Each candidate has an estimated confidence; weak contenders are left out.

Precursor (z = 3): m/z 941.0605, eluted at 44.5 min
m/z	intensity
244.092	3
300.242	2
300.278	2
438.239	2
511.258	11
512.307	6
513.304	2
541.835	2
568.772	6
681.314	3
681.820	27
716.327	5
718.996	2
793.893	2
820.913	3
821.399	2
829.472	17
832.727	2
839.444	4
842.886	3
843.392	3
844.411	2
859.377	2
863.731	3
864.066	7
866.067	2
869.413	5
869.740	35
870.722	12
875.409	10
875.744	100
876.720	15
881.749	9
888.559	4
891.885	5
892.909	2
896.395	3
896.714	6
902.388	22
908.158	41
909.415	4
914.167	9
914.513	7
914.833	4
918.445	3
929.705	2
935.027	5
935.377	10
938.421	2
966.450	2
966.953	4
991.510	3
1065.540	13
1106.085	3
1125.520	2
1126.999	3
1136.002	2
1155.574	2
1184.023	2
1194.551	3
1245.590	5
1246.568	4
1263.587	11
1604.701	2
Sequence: ENLNSYQR(+6.02)NS(+79.97)S(+79.97)PEDR(+6.02)YEEQER(+6.02), 60% or ENLNS(+79.97)YQR(+6.02)NSS(+79.97)PEDR(+6.02)YEEQER(+6.02), 35%
Source protein: Pre-mRNA-splicing factor CWC22 homolog (CWC22, Q9HCG8)
Precursor neutral mass: 2820.160 Da
Annotation, taking the likeliest candidate:
244.092	3	b2
300.242	2	n/a
300.278	2	n/a
438.239	2	y3
511.258	11	y7^2
512.307	6	n/a
513.304	2	n/a
541.835	2	n/a
568.772	6	y8^2
681.314	3	n/a
681.820	27	y10^2
716.327	5	y11-H3PO4^2
718.996	2	n/a
793.893	2	n/a
820.913	3	n/a
821.399	2	n/a
829.472	17	n/a
832.727	2	n/a
839.444	4	n/a
842.886	3	n/a
843.392	3	n/a
844.411	2	n/a
859.377	2	y6
863.731	3	n/a
864.066	7	n/a
866.067	2	n/a
869.413	5	n/a
869.740	35	n/a
870.722	12	n/a
875.409	10	n/a
875.744	100	n/a
876.720	15	n/a
881.749	9	n/a
888.559	4	n/a
891.885	5	n/a
892.909	2	n/a
896.395	3	n/a
896.714	6	n/a
902.388	22	n/a
908.158	41	n/a
909.415	4	n/a
914.167	9	n/a
914.513	7	n/a
914.833	4	n/a
918.445	3	n/a
929.705	2	n/a
935.027	5	n/a
935.377	10	parent-NH3^3
938.421	2	n/a
966.450	2	n/a
966.953	4	n/a
991.510	3	n/a
1065.540	13	n/a
1106.085	3	n/a
1125.520	2	b9
1126.999	3	y17-H3PO4^2
1136.002	2	n/a
1155.574	2	n/a
1184.023	2	y18-H3PO4^2
1194.551	3	b10-H3PO4
1245.590	5	n/a
1246.568	4	n/a
1263.587	11	n/a
1604.701	2	n/a

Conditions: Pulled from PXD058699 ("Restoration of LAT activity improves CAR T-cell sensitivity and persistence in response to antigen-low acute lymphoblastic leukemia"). The sample was prepared from Homo sapiens. Recorded for this sample: strain: Jurkat (CD22BBz CAR clone) co-incubated with NALM6; material: cells; time: 15 min co-incubation; extract: phosphopeptides (TiO2 and Fe-NTA enrichment); fraction: high pH fraction 5. The digestion used trypsin. Spectra were acquired by HCD fragmentation; the instrument was Q Exactive HF-X.